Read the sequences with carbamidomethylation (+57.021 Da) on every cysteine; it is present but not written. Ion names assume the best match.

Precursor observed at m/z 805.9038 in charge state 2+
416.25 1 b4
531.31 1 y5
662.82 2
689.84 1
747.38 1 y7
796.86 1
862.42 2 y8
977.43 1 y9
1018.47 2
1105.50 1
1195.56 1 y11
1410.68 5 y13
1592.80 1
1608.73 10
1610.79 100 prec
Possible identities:
- SLSKFADDESPISSK - fairly confident
Modifications: none
Precursor mass error: +5.9 ppm
Explained intensity: 86%
Cleavages seen: 6 of 14
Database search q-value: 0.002
From protein: Uncharacterized protein (A0A6M4B9V7)
Neutral mass: 1609.793 Da
Order taken from the database: S1-L2, S3-K4, F5-A6, E9-S10, P11-K15

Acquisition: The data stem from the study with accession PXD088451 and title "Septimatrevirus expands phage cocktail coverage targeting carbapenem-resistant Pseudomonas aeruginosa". The enzyme used for digestion was trypsin. MS instrument: timsTOF HT.